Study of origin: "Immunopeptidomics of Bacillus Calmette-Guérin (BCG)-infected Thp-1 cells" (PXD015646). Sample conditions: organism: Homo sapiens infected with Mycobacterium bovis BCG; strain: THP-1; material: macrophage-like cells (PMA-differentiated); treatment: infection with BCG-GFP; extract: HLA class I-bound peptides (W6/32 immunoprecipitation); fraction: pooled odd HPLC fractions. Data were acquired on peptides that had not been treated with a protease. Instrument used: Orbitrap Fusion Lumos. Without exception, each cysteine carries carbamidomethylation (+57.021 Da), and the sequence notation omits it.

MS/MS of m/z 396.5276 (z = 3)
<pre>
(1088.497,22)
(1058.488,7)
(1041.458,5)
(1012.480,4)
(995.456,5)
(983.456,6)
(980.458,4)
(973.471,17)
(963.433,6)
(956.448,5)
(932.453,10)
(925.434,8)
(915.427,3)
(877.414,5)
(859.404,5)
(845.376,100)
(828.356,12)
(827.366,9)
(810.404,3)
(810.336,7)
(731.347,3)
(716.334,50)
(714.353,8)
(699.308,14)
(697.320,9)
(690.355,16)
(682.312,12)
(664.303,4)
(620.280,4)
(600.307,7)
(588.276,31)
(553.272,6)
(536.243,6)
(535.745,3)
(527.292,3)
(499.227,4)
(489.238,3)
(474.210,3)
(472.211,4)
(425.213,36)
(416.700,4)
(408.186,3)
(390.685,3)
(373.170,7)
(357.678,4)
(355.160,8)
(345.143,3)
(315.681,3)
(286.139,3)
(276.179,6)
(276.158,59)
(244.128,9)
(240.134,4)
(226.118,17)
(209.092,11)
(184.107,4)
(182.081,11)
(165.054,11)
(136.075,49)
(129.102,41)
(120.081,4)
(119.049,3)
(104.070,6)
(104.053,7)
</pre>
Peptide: VDKEQYSRY
Assignment confidence: confident
Other possibilities: none in contention
PTMs: none
Calculated monoisotopic mass: 1186.5619 Da
Intensity explained: 52%
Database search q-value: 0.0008
Residues the ladder does not order: S7-R8
Ions assigned:
845.376: y6
716.334: y5
136.075: immonium Y
425.213: y3
588.276: y4
1088.497: y8
973.471: y7
699.308: y5-NH3
828.356: y6-NH3
182.081: y1
827.366: y6-H2O
244.128: internal-DK
355.160: internal-DKE-H2O
373.170: internal-DKE
536.243: y8-NH3^2
956.448: y7-NH3
535.745: y8-H2O^2
408.186: y3-NH3